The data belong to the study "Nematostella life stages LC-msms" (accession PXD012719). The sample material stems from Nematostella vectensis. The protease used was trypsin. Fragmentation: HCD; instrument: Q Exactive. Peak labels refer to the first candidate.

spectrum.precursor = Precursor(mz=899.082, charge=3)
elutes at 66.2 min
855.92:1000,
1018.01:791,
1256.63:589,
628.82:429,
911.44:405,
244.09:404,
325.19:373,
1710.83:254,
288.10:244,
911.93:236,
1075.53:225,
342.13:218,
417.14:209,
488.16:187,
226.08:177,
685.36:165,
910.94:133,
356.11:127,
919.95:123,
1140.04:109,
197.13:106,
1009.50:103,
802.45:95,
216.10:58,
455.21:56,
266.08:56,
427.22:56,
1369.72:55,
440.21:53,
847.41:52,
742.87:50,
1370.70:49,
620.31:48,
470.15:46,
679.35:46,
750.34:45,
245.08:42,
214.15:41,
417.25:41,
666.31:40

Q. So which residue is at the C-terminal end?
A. R, that is, arginine.

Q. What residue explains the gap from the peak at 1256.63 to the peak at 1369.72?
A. Taking the difference yields 113.09, in agreement with leucine or isoleucine (L/I), residue mass 113.08.

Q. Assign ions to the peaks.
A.
| m/z | ion |
|---|---|
| 417.25 | y3 +NKR |
| 802.45 | y6 +KQE |
| 1256.63 | y10 |
| 628.82 | y10 2+ |
| 1369.72 | y11 +I |
| 685.36 | y11 2+ |
| 742.87 | y12 2+ +D |
| 1710.83 | y14 +PE |
| 855.92 | y14 2+ |
| 919.95 | y15 2+ +Q |
| 1018.01 | y17 2+ +PV |
| 1075.53 | y18 2+ +D |
| 1140.04 | y19 2+ +E |
| 288.10 | b2 +[+42.0106]-MN |
| 417.14 | b3 +E |
| 620.31 | y10-NH3 2+ |
| 847.41 | y14-NH3 2+ |
| 910.94 | y15-H2O 2+ |
| 911.44 | y15-NH3 2+ |
| 1009.50 | y17-NH3 2+ |
| 197.13 | int PV |
| 216.10 | int NE-CO |
| 226.08 | int NE-H2O |
| 244.09 | int NE |
| 245.08 | int ED |
| 325.19 | int PVQ |
| 342.13 | int EDP |
| 440.21 | int DPVQ |
| 455.21 | int PEDI |
| 488.16 | int NEED |
| 666.31 | int PVQPED |

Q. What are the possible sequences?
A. [+42.0106]-MNEEDPVQPEDIPNNEKQENKR 0.99

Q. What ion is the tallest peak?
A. The ion y14 2+ gives the peak at m/z 855.92; it corresponds to the last 14 residues (PEDIPNNEKQENKR), charge 2+.

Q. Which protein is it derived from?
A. MARVEL domain-containing protein (NEMVEDRAFT_v1g240132, A7RRC3), residues 1 to 22.

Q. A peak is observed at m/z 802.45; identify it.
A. Assignment for m/z 802.45: y6, i.e. the last 6 residues (KQENKR), charge 1+.